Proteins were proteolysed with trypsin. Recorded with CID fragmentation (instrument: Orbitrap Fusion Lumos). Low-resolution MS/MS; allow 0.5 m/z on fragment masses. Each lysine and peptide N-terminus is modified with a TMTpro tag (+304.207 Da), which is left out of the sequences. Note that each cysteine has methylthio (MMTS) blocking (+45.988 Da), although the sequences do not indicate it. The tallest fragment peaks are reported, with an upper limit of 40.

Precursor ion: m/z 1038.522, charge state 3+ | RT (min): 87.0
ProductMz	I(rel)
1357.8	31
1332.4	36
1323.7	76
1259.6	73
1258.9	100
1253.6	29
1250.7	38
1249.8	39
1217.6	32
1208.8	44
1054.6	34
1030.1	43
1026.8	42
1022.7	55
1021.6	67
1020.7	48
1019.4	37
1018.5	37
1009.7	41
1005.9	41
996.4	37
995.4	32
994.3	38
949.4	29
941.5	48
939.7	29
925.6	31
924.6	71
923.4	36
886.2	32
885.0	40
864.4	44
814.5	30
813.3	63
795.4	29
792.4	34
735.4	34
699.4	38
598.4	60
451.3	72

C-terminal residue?
K (lysine).

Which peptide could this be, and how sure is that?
{"ETSIEMEESELDAQYLQNTFK": "confident, 99%"}

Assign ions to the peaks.
- 451.3: y1
- 598.4: y2
- 699.4: y3
- 735.4: b4 or b10^2
- 795.4: y4-H2O
- 813.3: y4
- 814.5: y4 M+1
- 864.4: b5
- 885.0: b13^2
- 939.7: b14-H2O^2
- 941.5: y5
- 1021.6: b15-H2O^2
- 1054.6: y6
- 1217.6: y7
- 1253.6: b8
- 1258.9: b19^2
- 1332.4: b20^2